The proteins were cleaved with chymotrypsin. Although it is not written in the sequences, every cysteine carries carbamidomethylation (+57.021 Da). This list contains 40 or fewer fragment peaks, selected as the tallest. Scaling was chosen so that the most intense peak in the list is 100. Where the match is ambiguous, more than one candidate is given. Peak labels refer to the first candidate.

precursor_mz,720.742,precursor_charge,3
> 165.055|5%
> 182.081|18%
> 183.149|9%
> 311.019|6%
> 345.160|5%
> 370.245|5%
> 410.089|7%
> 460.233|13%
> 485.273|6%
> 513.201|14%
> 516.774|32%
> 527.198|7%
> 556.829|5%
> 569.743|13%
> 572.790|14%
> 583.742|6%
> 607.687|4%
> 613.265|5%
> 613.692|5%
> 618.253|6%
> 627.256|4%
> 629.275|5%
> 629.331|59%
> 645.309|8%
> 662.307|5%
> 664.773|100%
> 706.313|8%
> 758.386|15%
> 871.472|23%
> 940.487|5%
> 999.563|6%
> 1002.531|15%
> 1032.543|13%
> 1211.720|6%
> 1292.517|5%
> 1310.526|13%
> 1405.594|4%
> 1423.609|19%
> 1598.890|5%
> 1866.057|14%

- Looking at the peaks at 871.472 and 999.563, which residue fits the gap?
  The difference is 128.091, which corresponds to lysine (K), residue mass 128.095.

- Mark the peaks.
  182.081 -> y1+; 370.245 -> b4+; 485.273 -> b5+; 645.309 -> b6+; 758.386 -> b7+; 871.472 -> b8+; 999.563 -> b9+; 556.829 -> b10++; 1211.720 -> b11+; 1598.890 -> b15+; 1866.057 -> b18+

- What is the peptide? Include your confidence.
  KGLADCLIKIVKSDGPIGLY
Estimated confidence: very high

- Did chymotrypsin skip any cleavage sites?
  3 missed: after L3, L7 and L19.

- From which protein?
  ADP/ATP translocase (Q17407), residues 158 to 177; it is shared, with other genes numbering 1.

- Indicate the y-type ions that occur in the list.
  y1.

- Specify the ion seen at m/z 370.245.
  Identity of m/z 370.245: b4+ - the first 4 residues (KGLA), charge 1+.